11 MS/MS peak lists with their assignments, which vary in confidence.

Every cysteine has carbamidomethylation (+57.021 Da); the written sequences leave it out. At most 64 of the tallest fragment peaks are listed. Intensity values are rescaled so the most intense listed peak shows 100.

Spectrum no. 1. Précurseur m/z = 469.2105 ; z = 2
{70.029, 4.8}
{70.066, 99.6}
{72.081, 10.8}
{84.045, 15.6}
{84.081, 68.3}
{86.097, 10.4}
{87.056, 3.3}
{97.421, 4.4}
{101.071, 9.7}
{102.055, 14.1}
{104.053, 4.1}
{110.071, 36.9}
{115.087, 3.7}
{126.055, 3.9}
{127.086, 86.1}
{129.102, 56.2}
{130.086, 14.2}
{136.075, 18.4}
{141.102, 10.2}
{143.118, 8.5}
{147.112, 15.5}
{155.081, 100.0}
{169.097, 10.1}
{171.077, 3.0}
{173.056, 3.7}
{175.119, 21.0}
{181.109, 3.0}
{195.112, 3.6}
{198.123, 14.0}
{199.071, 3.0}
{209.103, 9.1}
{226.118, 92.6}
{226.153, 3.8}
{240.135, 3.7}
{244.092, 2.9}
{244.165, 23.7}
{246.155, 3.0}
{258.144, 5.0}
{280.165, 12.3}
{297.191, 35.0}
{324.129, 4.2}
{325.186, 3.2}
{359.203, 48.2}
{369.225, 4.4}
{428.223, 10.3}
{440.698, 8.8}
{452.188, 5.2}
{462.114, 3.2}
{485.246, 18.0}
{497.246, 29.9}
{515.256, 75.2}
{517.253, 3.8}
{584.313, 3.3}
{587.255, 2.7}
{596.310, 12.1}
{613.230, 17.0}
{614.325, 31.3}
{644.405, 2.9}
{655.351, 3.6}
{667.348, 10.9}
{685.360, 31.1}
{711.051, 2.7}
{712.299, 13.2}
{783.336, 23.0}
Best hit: GPAVSS(ph)PSR
Match confidence: 0.90
Alternatives: GPAVS(ph)SPSR 0.10
The site of the modification is ambiguous.
Matched peaks for the first candidate: b(2) at 155.081, imm. P at 70.066, b(3) at 226.118, a(2) at 127.086, y(5)-H3PO4 at 515.256, y(3) at 359.203, a(4) at 297.191, y(6)-H3PO4 at 614.325, y(7)-H3PO4 at 685.360, y(7) at 783.336, y(1) at 175.119, y(5) at 613.230, a(3) at 198.123, y(6) at 712.299, imm. V at 72.081, y(4)-H3PO4 at 428.223, PA-CO internal at 141.102, PA internal at 169.097, y(8)++ at 440.698, AVS internal at 258.144, AVS-H2O internal at 240.135, b(4) at 325.186

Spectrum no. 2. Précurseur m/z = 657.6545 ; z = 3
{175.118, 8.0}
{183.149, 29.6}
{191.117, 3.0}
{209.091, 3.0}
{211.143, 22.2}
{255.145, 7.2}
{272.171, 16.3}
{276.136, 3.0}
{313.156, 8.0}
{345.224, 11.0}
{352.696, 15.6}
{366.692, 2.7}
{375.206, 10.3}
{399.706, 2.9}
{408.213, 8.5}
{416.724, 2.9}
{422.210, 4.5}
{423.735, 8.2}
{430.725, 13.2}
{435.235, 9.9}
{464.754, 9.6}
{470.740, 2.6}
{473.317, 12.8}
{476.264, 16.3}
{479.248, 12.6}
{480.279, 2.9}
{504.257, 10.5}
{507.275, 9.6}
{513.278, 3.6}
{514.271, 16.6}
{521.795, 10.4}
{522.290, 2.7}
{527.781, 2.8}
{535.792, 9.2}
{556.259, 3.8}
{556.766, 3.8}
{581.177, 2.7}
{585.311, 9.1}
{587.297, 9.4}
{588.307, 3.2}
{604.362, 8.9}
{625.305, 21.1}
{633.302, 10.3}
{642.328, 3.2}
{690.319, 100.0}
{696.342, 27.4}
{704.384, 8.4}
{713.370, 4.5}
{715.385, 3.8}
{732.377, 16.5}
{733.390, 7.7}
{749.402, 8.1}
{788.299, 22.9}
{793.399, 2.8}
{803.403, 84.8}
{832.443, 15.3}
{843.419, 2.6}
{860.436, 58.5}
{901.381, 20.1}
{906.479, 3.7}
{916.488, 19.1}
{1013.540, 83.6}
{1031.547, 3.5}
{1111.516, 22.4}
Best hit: RKNDAFQPLLGES(ph)YPR
Match confidence: 0.99
Alternatives: none
Matched peaks: y(6)-H3PO4 at 690.319, y(7)-H3PO4 at 803.403, y(9)-H3PO4 at 1013.540, b(7) at 860.436, PL-CO internal at 183.149, y(6) at 788.299, y(9) at 1111.516, PL internal at 211.143, y(7) at 901.381, y(8)-H3PO4 at 916.488, b(4) at 514.271, b(6) at 732.377, y(2) at 272.171, a(7) at 832.443, b(7)++ at 430.725, b(8)++ at 479.248, y(4)-H3PO4 at 504.257, y(5)-H3PO4 at 633.302, y(3) at 435.235, y(9)-H3PO4++ at 507.275, b(9)++ at 535.792, b(5) at 585.311, a(6) at 704.384, y(1) at 175.118, b(6) isotope at 733.390, y(2)-NH3 at 255.145, b(7)-NH3++ at 422.210, y(9)++ isotope at 556.766, y(9)++ at 556.259, b(3)-H2O++ at 191.117, FQ internal at 276.136, b(6)++ at 366.692, b(7)-NH3 at 843.419, b(8)-NH3++ at 470.740

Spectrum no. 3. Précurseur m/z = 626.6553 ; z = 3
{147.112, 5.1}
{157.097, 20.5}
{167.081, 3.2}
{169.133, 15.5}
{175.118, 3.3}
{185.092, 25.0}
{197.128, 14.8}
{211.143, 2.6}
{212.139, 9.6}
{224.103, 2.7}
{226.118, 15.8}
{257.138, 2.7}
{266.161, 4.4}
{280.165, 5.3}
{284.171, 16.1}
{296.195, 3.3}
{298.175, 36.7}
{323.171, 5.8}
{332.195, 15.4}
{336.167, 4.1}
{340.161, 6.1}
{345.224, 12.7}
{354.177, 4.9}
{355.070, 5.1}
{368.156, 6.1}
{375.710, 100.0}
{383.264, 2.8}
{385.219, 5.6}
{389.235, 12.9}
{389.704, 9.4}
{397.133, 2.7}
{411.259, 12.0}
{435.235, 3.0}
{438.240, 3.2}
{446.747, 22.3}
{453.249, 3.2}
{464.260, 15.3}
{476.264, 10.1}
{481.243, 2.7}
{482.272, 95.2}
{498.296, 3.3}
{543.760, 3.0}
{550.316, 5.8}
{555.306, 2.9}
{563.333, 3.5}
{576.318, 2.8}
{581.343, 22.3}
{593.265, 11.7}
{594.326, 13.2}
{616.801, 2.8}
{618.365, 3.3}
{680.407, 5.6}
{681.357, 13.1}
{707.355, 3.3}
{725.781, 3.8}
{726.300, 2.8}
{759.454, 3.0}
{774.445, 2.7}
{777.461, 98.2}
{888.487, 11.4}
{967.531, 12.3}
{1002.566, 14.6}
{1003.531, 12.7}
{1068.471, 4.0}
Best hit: SPLLSGGS(ph)PPQPVVPTHK
Match confidence: 0.95
Alternatives: none
Matched peaks: y(7) at 777.461, y(4) at 482.272, b(3) at 298.175, b(2) at 185.092, y(5) at 581.343, a(2) at 157.097, y(2) at 284.171, PQ internal at 226.118, PV-CO internal at 169.133, y(6)-NH3++ at 332.195, y(4)-H2O at 464.260, PV internal at 197.128, y(9) at 1002.566, b(7)-H2O at 594.326, b(8)-H3PO4 at 681.357, y(7)++ at 389.235, b(11)-H3PO4 at 1003.531, b(4) at 411.259, y(8)-NH3 at 888.487, y(10)++ at 550.316, PPQ internal at 323.171, y(6) at 680.407, y(3) at 385.219, b(3)-H2O at 280.165, y(1) at 147.112, y(2)-H2O at 266.161, PTH internal at 336.167, y(5)-H2O at 563.333, PPQPVV internal at 618.365, PVV internal at 296.195, b(5) at 498.296, b(2)-H2O at 167.081, VPTH internal at 435.235, y(7)-H2O at 759.454, b(6) at 555.306, a(4) at 383.264, PL internal at 211.143

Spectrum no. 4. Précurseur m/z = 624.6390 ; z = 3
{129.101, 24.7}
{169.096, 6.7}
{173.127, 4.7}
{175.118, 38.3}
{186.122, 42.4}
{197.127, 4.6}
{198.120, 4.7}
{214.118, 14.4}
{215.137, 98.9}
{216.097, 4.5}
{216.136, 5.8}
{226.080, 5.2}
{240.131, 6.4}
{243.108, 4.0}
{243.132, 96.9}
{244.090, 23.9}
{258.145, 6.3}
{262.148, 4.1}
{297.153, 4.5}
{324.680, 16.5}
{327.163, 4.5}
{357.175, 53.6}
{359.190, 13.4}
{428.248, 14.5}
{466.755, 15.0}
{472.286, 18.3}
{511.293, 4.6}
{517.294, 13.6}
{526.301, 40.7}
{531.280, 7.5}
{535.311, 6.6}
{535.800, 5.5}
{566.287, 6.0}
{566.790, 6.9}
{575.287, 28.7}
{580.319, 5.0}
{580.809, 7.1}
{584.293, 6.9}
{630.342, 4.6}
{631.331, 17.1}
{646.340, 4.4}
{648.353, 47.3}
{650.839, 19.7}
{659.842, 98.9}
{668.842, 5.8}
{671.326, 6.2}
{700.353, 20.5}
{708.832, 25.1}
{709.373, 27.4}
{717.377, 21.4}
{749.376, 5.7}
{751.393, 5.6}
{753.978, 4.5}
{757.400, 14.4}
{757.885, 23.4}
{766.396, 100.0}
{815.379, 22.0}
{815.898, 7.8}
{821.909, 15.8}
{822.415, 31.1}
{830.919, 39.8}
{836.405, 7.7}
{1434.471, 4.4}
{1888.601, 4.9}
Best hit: IENVGTVESKS(ph)PYGRR
Match confidence: 0.90
Alternatives: IENVGTVES(ph)KSPYGRR 0.10
The site of the modification is ambiguous.
Matched peaks for the first candidate: y(14)-H3PO4++ at 766.396, a(2) at 215.137, y(12)-H3PO4++ at 659.842, b(2) at 243.132, b(3) at 357.175, y(5) at 648.353, NV-CO internal at 186.122, y(15)-H3PO4++ at 830.919, y(1) at 175.118, y(13)-H3PO4++ at 709.373, y(12)++ at 708.832, EN internal at 244.090, y(6)-H3PO4 at 717.377, y(5)-NH3 at 631.331, y(5)++ at 324.680, y(8)-H3PO4++ at 466.755, NV internal at 214.118, y(6)-H3PO4++ at 359.190, y(9)-H3PO4++ at 531.280, y(10)-H3PO4++ at 580.809, VGT-H2O internal at 240.131, VGT internal at 258.145, SK internal at 216.136, EN-H2O internal at 226.080, SK-H2O internal at 198.120, EN-CO internal at 216.097

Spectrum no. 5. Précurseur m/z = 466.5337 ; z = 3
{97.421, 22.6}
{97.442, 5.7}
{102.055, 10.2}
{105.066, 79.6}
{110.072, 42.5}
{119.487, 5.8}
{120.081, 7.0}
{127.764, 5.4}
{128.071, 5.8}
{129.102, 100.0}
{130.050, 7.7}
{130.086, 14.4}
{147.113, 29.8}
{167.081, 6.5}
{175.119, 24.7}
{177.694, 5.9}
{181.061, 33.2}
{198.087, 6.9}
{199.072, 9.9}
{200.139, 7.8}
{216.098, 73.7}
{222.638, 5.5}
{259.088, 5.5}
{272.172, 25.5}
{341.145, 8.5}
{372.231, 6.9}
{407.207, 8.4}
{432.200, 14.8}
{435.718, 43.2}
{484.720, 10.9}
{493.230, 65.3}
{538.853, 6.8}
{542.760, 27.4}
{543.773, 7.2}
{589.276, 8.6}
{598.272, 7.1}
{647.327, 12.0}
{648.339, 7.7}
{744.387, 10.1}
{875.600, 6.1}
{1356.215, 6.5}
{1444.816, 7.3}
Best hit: SQVN(deam)GS(ph)PSKCPR
Match confidence: 0.99
Alternatives: none
Matched peaks: b(2) at 216.098, y(9)-H3PO4++ at 493.230, y(8)-H3PO4++ at 435.718, y(10)-H3PO4++ at 542.760, y(2) at 272.172, y(1) at 175.119, y(3) at 432.200, y(5) at 647.327, y(6) at 744.387, b(2)-NH3 at 199.072, y(7)-H3PO4++ at 407.207, y(5) isotope at 648.339, b(2)-H2O at 198.087

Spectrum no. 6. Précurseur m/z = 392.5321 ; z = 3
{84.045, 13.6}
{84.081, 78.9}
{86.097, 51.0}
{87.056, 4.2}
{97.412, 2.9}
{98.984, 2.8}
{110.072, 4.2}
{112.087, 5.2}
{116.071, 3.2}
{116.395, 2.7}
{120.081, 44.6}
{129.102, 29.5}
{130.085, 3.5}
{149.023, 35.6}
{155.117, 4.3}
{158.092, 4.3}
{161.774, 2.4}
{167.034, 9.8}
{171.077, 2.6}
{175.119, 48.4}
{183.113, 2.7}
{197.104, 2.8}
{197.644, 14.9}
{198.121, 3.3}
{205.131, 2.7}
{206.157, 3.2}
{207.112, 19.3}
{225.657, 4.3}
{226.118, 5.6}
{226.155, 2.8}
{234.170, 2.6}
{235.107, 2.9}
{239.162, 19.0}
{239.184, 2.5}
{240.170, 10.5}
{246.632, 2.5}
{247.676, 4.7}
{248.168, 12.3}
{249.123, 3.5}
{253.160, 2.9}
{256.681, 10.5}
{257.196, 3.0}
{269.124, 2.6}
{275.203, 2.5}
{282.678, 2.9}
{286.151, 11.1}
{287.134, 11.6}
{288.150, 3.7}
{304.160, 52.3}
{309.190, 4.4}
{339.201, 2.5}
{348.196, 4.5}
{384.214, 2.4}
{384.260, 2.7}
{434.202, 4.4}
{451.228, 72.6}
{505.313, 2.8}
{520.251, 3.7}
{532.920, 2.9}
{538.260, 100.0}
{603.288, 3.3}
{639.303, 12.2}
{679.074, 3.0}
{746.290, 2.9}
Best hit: KKS(ph)LTSFER
Match confidence: 0.99
Alternatives: none
Matched peaks: y(4) at 538.260, imm. K-NH3 at 84.081, y(3) at 451.228, y(2) at 304.160, imm. L/I at 86.097, y(1) at 175.119, imm. F at 120.081, b(2)++ at 129.102, SF-CO internal at 207.112, imm. E-H2O at 84.045, y(5) at 639.303, y(2)-NH3 at 287.134, y(2)-H2O at 286.151, b(2)-NH3 at 240.170, y(3)++ at 226.118, imm. R-NH3 at 112.087, y(3)-NH3 at 434.202, y(1)-NH3 at 158.092, b(4)-NH3 at 520.251, b(2) at 257.196, SF internal at 235.107, b(2)-H2O at 239.184

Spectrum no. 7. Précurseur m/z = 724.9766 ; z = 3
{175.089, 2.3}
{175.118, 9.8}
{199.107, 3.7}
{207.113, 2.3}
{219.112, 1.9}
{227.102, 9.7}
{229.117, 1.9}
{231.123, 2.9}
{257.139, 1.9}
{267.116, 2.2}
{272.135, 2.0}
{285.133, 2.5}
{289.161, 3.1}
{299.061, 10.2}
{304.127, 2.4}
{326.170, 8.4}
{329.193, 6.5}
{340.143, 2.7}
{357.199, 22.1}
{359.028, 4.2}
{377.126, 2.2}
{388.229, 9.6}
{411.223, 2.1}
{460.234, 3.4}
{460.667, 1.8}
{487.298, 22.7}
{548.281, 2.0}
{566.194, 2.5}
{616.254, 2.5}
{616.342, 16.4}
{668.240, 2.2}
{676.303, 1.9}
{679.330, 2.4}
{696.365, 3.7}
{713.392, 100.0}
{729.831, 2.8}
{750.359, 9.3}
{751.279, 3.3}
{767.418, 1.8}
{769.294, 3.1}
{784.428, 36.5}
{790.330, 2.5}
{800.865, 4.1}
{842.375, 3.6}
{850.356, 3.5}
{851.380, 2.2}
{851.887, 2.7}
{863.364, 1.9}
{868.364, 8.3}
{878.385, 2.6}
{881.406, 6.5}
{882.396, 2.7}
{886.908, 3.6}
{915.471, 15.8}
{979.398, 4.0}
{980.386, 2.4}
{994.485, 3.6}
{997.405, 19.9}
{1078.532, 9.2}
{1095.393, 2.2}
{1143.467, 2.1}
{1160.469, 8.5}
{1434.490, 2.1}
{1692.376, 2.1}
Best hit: AYS(ph)FCGTVEYMAPEVVNR
Match confidence: 0.70
Alternatives: AYSFCGT(ph)VEYMAPEVVNR 0.25
The site of the modification is ambiguous.
Matched peaks for the first candidate: y(6) at 713.392, y(7) at 784.428, y(4) at 487.298, y(6)++ at 357.199, b(9)-H3PO4 at 997.405, y(5) at 616.342, y(8) at 915.471, y(1) at 175.118, PE internal at 227.102, y(3) at 388.229, y(9) at 1078.532, b(10)-H3PO4 at 1160.469, PEV internal at 326.170, b(8)-H3PO4 at 868.364, PE-CO internal at 199.107, y(6)-NH3 at 696.365, b(7)-H3PO4 at 769.294, y(2) at 289.161, b(3)-H3PO4 at 304.127, a(2) at 207.113, y(2)-NH3 at 272.135, VE internal at 229.117

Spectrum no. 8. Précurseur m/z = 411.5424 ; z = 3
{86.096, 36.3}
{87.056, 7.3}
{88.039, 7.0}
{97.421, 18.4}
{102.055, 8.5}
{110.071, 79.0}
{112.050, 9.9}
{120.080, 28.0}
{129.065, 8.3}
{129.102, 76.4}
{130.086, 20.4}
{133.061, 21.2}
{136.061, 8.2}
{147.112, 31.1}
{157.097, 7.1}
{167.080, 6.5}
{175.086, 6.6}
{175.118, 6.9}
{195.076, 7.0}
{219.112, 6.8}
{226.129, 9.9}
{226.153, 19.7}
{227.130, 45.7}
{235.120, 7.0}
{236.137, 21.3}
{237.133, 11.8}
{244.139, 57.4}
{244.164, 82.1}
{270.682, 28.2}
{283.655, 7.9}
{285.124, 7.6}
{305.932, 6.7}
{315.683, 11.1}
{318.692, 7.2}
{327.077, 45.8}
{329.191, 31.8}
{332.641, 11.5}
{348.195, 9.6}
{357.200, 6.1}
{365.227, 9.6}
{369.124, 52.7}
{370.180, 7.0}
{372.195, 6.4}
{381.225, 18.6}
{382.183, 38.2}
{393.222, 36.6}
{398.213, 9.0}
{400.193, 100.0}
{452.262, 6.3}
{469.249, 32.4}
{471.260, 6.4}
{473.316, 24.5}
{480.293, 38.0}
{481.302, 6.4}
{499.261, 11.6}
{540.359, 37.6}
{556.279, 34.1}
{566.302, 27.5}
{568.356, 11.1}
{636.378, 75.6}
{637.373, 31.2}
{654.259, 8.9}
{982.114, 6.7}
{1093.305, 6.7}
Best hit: RSS(ph)SVGVVHPK
Match confidence: 0.65
Alternatives: RSSS(ph)VGVVHPK 0.30
The site of the modification is ambiguous.
Matched peaks for the first candidate: b(4)-H3PO4 at 400.193, y(2) at 244.164, imm. H at 110.071, y(1)-H2O at 129.102, y(6) at 636.378, b(2) at 244.139, y(4) at 480.293, GVVH internal at 393.222, b(6)-H3PO4 at 556.279, y(6) isotope at 637.373, y(1) at 147.112, y(1)-NH3 at 130.086, y(2)-H2O at 226.153, y(3) at 381.225, VH internal at 237.133, b(5)-H3PO4 at 499.261, b(2)-H2O at 226.129, b(6) at 654.259, y(6)++ at 318.692, VG internal at 157.097, HP internal at 235.120, y(4) isotope at 481.302

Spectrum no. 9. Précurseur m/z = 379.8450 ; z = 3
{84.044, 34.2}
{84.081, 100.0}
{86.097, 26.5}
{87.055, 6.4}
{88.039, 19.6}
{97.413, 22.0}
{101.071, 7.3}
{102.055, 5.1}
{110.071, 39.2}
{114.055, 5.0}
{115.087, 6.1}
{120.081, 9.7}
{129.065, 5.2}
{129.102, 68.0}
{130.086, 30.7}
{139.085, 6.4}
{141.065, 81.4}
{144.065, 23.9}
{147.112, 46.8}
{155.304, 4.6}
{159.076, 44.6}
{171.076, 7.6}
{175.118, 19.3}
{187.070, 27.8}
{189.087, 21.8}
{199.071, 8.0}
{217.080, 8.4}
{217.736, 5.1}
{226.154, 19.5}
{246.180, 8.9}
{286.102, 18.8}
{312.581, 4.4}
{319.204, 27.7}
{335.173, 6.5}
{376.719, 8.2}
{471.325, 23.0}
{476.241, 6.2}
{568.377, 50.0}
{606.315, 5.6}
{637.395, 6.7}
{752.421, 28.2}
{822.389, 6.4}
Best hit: ADTDS(ph)PPKVK
Match confidence: 0.99
Alternatives: none
Matched peaks: imm. K-NH3 at 84.081, y(1)-H2O at 129.102, y(5) at 568.377, y(1) at 147.112, a(2) at 159.076, y(1)-NH3 at 130.086, y(7)-H3PO4 at 752.421, b(2) at 187.070, y(6)-H3PO4++ at 319.204, y(4) at 471.325, imm. D at 88.039, y(2) at 246.180, y(7)-H3PO4++ at 376.719, y(6)-H3PO4 at 637.395

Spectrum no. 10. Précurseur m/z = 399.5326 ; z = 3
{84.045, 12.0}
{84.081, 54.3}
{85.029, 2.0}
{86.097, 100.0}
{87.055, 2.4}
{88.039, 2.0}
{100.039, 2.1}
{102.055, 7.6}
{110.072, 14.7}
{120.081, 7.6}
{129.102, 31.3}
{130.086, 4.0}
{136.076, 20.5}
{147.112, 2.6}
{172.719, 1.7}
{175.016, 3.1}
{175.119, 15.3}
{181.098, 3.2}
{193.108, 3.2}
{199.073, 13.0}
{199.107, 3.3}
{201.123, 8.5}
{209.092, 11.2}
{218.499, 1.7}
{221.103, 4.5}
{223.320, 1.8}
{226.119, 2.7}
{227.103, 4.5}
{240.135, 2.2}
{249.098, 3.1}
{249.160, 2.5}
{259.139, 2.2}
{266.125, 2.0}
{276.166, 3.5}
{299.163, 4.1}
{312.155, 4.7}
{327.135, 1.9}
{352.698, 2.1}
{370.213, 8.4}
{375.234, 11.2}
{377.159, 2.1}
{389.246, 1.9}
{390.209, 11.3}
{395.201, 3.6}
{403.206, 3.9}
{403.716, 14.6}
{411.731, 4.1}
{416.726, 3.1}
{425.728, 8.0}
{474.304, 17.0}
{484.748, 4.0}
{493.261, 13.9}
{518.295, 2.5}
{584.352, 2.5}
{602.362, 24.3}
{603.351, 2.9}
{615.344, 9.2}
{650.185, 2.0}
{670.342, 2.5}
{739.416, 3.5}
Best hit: IYT(ph)HQVVTR
Match confidence: 0.75
Alternatives: IY(ph)THQVVTR 0.25
The site of the modification is ambiguous.
Matched peaks for the first candidate: imm. L/I at 86.097, y(5) at 602.362, imm. Y at 136.076, y(4) at 474.304, y(1) at 175.119, imm. H at 110.072, y(8)-H3PO4++ at 493.261, imm. Q-NH3 at 84.045, y(3) at 375.234, VT internal at 201.123, y(6)++ at 370.213, y(7)-H3PO4++ at 411.731, y(6) at 739.416, y(2) at 276.166, y(5)-H2O at 584.352, a(2) at 249.160, b(2)-H2O at 259.139, HQ internal at 266.125

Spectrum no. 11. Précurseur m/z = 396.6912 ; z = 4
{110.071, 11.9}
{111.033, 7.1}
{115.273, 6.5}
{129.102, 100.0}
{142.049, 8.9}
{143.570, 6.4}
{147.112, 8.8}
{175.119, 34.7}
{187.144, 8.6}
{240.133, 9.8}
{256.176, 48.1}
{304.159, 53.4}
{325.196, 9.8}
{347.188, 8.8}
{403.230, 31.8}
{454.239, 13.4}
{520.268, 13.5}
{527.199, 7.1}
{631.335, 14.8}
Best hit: RVS(ph)ESGEKDLVER
Match confidence: 0.85
Alternatives: RVSES(ph)GEKDLVER 0.15
The site of the modification is ambiguous.
Matched peaks for the first candidate: y(2) at 304.159, b(2) at 256.176, y(1) at 175.119, y(3) at 403.230, y(5) at 631.335, b(4)-H3PO4 at 454.239, b(3)-H3PO4 at 325.196

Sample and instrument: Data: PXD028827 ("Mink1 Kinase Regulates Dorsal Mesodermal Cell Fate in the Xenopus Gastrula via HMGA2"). This sample is of Xenopus tropicalis origin. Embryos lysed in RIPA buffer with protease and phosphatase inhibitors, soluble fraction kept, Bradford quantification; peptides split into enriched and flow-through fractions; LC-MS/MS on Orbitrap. The measurements were made on LTQ Orbitrap Elite.